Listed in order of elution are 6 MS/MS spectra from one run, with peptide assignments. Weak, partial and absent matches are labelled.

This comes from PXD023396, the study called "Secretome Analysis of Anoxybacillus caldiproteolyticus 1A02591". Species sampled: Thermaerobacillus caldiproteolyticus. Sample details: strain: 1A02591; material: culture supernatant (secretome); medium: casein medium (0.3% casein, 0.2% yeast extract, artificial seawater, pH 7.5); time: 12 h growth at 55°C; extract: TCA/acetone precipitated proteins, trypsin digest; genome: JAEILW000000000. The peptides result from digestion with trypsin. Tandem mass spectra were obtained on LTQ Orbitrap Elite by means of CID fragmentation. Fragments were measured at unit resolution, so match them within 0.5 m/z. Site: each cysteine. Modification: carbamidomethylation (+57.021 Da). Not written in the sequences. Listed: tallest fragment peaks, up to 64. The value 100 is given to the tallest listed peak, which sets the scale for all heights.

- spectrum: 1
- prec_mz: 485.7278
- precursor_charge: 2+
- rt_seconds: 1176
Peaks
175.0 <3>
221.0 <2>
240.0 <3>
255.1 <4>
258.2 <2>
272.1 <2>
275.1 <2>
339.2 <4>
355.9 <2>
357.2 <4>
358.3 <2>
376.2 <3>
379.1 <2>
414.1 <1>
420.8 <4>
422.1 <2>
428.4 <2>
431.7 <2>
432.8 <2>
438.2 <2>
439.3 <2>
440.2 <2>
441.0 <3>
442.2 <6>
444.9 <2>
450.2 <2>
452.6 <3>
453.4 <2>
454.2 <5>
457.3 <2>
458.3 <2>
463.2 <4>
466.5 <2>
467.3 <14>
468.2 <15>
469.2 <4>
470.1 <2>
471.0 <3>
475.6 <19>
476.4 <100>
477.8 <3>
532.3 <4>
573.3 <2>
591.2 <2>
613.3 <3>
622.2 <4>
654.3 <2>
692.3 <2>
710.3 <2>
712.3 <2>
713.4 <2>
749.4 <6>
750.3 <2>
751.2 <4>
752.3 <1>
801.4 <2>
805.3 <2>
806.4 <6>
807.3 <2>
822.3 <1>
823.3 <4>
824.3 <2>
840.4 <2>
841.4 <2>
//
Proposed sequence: YGGCGTVQK as its M+1 isotope
Assignment confidence: 99%
Alternatives: none close
Measured neutral mass: 969.441 Da (M+1 peak)
Peak assignments: 275.1 y(2)+, 357.2 y(3)-NH3+, 467.3 a(5)+, 476.4 precursor-H2O++, 532.3 y(5)+, 749.4 y(7)+, 750.3 y(7)+ M+1, 805.3 b(8)-H2O+, 823.3 b(8)+, 824.3 b(8)+ M+1

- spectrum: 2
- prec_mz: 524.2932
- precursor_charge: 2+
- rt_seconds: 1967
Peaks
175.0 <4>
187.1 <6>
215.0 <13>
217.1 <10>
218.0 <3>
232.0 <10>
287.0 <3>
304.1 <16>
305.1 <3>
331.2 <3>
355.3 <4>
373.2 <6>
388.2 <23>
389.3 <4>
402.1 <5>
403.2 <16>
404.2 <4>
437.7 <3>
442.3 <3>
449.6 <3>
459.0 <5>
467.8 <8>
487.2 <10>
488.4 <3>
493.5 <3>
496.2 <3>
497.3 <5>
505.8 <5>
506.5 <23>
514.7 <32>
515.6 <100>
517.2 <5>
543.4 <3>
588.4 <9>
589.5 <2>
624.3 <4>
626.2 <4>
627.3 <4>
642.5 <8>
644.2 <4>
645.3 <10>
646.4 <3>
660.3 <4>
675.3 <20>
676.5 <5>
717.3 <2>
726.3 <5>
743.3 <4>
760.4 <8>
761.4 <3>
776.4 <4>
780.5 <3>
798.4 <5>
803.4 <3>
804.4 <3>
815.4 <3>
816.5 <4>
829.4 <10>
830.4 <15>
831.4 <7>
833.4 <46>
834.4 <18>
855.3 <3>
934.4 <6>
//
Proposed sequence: ITGTSTVGVGR
Assignment confidence: 99%
Alternatives: none close
Precursor error: -0.2 ppm
Measured neutral mass: 1046.572 Da
Peak assignments: 175.0 y(1)+, 187.1 a(2)+, 215.0 b(2)+ or y(2)-NH3+, 232.0 y(2)+, 331.2 y(3)+, 373.2 b(4)+, 388.2 y(4)+, 389.3 y(4)+ M+1, 442.3 b(5)-H2O+, 467.8 y(10)++, 487.2 y(5)+, 488.4 y(5)+ M+1, 515.6 precursor-H2O++, 588.4 y(6)+, 589.5 y(6)+ M+1, 660.3 b(7)+, 675.3 y(7)+, 676.5 y(7)+ M+1, 717.3 b(8)+, 776.4 y(8)+, 798.4 b(9)-H2O+, 815.4 y(9)-H2O+, 833.4 y(9)+, 834.4 y(9)+ M+1, 855.3 b(10)-H2O+, 934.4 y(10)+

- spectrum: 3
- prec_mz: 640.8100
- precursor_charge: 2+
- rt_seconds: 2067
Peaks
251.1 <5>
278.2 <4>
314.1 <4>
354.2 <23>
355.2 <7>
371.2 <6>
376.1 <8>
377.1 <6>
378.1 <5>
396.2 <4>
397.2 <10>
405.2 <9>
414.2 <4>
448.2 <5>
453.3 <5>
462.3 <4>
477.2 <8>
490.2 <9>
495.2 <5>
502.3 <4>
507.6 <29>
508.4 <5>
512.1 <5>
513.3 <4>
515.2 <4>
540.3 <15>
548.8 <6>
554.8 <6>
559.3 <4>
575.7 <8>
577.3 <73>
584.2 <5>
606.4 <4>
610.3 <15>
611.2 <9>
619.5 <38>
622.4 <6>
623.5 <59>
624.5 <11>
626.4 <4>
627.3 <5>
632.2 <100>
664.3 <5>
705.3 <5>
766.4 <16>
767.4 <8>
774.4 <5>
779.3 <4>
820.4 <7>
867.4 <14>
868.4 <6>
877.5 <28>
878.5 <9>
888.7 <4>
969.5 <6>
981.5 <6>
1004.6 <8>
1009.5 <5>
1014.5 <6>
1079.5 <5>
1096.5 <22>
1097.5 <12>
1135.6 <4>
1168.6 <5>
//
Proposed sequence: IAN[+0.9840]NTEFNTQK
Assignment confidence: 85%
Alternatives: IANN[+0.9840]TEFNTQK 10%
Localization is not certain.
Precursor error: +0.8 ppm
Measured neutral mass: 1279.605 Da
Peak assignments, assuming the first: 376.1 y(3)+, 396.2 b(4)-H2O+, 397.2 b(4)-NH3+, 414.2 b(4)+, 490.2 y(4)+, 515.2 b(5)+, 548.8 y(9)++, 584.2 y(10)++, 626.4 b(6)-H2O+, 627.3 b(6)-NH3+, 632.2 precursor-H2O++, 766.4 y(6)+, 767.4 y(6)+ M+1, 774.4 b(7)-NH3+, 867.4 y(7)+, 868.4 y(7)+ M+1, 877.5 a(8)+, 981.5 y(8)+, 1079.5 y(9)-NH3+, 1096.5 y(9)+, 1097.5 y(9)+ M+1

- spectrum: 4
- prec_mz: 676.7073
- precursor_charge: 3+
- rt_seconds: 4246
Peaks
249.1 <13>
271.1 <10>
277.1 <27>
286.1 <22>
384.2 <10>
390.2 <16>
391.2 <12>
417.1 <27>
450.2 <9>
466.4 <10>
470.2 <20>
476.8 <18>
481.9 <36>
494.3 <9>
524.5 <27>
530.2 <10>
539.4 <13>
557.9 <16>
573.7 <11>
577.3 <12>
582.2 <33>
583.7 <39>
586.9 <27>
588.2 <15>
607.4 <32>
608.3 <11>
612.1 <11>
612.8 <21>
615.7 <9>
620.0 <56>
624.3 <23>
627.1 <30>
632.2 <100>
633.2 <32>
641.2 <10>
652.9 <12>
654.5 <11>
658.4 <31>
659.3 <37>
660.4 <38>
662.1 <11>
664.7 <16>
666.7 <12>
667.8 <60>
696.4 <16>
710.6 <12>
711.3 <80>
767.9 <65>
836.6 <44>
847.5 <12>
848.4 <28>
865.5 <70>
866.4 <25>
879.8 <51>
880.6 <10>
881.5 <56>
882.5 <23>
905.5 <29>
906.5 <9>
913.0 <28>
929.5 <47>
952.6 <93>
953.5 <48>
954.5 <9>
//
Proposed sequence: AVVSHIGSN[+0.9840]PIAGQLLHEGK
Assignment confidence: 55%
Alternatives: AVVSHIGSNPIAGQ[+0.9840]LLHEGK 20%; AVVSHIGSNPIAGQLLHEGK as its M+1 isotope 15%
The extra dalton could be deamidation or an isotope peak.
Measured neutral mass: 2027.100 Da
Peak assignments, assuming the first: 470.2 y(4)+, 494.3 b(5)+, 582.2 y(11)++, 607.4 b(6)+, 608.3 b(6)+ M+1, 696.4 y(6)+, 711.3 y(14)++, 767.9 y(15)++, 836.6 y(16)++, 848.4 b(17)++ or b(9)-H2O+, 879.8 y(17)++, 881.5 y(8)+, 882.5 y(8)+ M+1, 913.0 b(18)++, 929.5 y(18)++, 952.6 y(9)+, 953.5 y(9)+ M+1

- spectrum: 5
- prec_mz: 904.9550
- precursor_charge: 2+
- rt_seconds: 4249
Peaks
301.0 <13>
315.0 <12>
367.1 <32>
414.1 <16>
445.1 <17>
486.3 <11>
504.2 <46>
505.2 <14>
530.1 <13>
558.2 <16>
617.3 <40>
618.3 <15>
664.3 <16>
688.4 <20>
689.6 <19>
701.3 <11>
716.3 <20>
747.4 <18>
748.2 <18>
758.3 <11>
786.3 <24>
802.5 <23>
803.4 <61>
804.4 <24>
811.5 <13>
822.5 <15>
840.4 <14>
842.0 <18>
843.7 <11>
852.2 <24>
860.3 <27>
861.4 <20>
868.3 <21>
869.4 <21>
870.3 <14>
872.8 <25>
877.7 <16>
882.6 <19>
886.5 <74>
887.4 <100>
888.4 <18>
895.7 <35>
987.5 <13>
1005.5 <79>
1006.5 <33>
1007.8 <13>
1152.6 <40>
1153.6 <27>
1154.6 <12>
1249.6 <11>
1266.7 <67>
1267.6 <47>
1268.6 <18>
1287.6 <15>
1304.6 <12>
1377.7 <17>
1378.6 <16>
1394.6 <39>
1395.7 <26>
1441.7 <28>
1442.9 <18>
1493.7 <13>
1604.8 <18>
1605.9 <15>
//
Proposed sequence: GEQVQNFTTSVIHYGK as its M+1 isotope
Assignment confidence: 99%
Alternatives: none close
Measured neutral mass: 1807.895 Da (M+1 peak)
Peak assignments: 367.1 y(3)+, 414.1 b(4)+, 486.3 y(4)-H2O+, 504.2 y(4)+, 505.2 y(4)+ M+1, 617.3 y(5)+, 618.3 y(5)+ M+1, 716.3 y(6)+, 747.4 y(13)++, 786.3 b(7)-NH3+, 803.4 y(7)+, 804.4 y(7)+ M+1, 811.5 y(14)++, 886.5 b(8)-H2O+ or y(8)-H2O+, 895.7 precursor-H2O++, 987.5 y(9)-H2O+ or b(9)-H2O+, 1005.5 y(9)+, 1006.5 y(9)+ M+1, 1152.6 y(10)+, 1153.6 y(10)+ M+1, 1249.6 y(11)-NH3+, 1266.7 y(11)+, 1267.6 y(11)+ M+1, 1287.6 b(12)-NH3+, 1304.6 b(12)+, 1377.7 y(12)-NH3+, 1378.6 y(12)-NH3+ M+1, 1394.6 y(12)+, 1395.7 y(12)+ M+1, 1441.7 b(13)+, 1493.7 y(13)+, 1604.8 b(14)+, 1605.9 b(14)+ M+1

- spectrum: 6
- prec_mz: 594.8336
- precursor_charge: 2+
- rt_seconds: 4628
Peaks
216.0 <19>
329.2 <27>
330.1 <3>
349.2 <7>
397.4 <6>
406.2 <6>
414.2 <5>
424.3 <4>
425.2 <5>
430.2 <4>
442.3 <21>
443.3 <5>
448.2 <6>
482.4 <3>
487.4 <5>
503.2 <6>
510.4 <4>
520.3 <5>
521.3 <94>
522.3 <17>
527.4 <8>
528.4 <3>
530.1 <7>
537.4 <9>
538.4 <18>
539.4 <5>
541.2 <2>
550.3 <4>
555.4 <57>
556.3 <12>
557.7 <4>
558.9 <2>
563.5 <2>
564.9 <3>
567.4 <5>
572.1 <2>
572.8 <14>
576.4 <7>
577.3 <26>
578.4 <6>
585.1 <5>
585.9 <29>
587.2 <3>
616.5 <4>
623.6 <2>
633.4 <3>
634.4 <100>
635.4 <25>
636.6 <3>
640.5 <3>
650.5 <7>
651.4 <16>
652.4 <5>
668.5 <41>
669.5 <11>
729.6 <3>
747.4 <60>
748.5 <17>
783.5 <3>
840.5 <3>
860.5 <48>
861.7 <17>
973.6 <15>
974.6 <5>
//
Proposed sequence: TNILLIN[+0.9840]GSSR
Assignment confidence: 98%
Alternatives: none close
Precursor error: +1.4 ppm
Measured neutral mass: 1187.653 Da
Peak assignments: 216.0 b(2)+, 329.2 b(3)+, 349.2 y(3)+, 406.2 y(4)+, 414.2 a(4)+, 424.3 b(4)-H2O+, 425.2 b(4)-NH3+, 442.3 b(4)+, 443.3 b(4)+ M+1, 487.4 y(9)++, 503.2 y(5)-H2O+, 521.3 y(5)+, 522.3 y(5)+ M+1, 527.4 a(5)+, 537.4 b(5)-H2O+, 538.4 b(5)-NH3+, 539.4 b(5)-NH3+ M+1, 555.4 b(5)+, 556.3 b(5)+ M+1, 585.9 precursor-H2O++, 634.4 y(6)+, 635.4 y(6)+ M+1, 640.5 a(6)+, 650.5 b(6)-H2O+, 651.4 b(6)-NH3+, 652.4 b(6)-NH3+ M+1, 668.5 b(6)+, 669.5 b(6)+ M+1, 747.4 y(7)+, 748.5 y(7)+ M+1, 783.5 b(7)+, 840.5 b(8)+, 860.5 y(8)+, 861.7 y(8)+ M+1, 973.6 y(9)+, 974.6 y(9)+ M+1